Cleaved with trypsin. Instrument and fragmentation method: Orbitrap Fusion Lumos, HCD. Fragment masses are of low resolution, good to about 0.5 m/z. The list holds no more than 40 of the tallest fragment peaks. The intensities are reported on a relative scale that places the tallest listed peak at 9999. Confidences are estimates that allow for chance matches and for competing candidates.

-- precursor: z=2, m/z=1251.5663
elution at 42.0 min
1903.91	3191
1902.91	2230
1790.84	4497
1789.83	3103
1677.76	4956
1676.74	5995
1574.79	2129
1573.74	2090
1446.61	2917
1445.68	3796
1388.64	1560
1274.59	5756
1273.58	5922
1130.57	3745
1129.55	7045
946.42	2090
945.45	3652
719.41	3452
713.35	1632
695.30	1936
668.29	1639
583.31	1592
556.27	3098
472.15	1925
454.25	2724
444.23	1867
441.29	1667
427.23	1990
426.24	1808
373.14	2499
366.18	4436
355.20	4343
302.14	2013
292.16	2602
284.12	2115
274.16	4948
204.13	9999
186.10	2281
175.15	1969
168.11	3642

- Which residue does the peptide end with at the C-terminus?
  R, that is, arginine.

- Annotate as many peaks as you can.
  y1	175.15
y4	556.27
y5	719.41
y7	945.45
y9	1129.55
y11	1273.58
y12	1388.64
y13	1445.68
y14	1573.74
y15	1676.74
y16	1789.83
y17	1902.91
b3	302.14
b4	373.14
b5	472.15
b7	713.35
b3-H2O	284.12
b4-H2O	355.20
b5-H2O	454.25
b6-NH3	583.31
a3	274.16
a5	444.23
b7-H2O or y12++	695.30
y7 M+1	946.42
y9 M+1	1130.57
y11 M+1	1274.59
y13 M+1	1446.61
y14 M+1	1574.79
y15 M+1	1677.76
y17 M+1	1903.91

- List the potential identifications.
  1. EGDAVQLLCQGDGSPSPEYSFFR (confidence 99%)

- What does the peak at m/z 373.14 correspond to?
  m/z 373.14: b4, the first 4 residues (EGDA), charge 1+.

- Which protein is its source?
  Basal cell adhesion molecule (Bcam, Q9R069), residues 276 to 298.